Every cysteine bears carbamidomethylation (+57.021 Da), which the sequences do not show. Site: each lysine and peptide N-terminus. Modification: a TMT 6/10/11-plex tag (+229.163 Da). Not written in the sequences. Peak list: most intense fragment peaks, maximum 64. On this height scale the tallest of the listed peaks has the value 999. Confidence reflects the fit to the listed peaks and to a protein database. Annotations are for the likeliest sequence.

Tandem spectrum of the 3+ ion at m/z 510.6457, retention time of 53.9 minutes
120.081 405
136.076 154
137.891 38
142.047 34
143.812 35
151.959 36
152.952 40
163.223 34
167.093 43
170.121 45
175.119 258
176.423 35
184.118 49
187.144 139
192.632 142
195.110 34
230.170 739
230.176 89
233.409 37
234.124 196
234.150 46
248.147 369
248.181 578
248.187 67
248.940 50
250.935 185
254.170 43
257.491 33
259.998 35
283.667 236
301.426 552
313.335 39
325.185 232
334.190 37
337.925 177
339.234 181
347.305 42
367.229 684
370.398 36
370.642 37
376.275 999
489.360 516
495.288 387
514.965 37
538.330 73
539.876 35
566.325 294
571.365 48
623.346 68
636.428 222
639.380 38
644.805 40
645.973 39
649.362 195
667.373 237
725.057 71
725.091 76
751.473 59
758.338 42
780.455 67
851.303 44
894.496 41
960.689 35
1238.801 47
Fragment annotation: imm F at 120.081 | b(1)^2+ at 184.118 | tag ion at 230.170 | b(2)^2+ at 248.147 | b(3)^2+ at 283.667 | b(4)-H2O^2+ at 325.185 | b(4)^2+ at 334.190 | a(1) at 339.234 | b(1) at 367.229 | y(1) at 376.275 | y(2) at 489.360 | b(2) at 495.288 | a(3) at 538.330 | b(3) at 566.325 | y(3) at 636.428 | a(4) at 639.380 | b(4)-H2O at 649.362 | b(4) at 667.373 | b(5) at 780.455 | b(6) at 894.496
Best candidate: HQATINFLK, 99%
PTMs: only the fixed ones | Mass error: +1.4 ppm | Protein: Leucine zipper protein 2 (Luzp2, Q8BGY3) | Location: 108-116 | Organism: Mus musculus | Precursor neutral mass: 1528.915 Da | Order not fixed by the main ion series: none

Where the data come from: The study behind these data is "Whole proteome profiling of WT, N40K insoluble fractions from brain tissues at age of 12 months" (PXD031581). The specimen is from Mus musculus. Insoluble proteome of hippocampus from 12-month-old wild-type and N40K transgenic mice (splicing-related Alzheimer's disease model) was profiled to find protein changes in insoluble fractions. Samples were TMT-multiplexed and fractionated by basic pH reverse-phase chromatography before LC-MS/MS. Peptides were produced with trypsin as the protease. Run on Q Exactive HF, fragmented with HCD.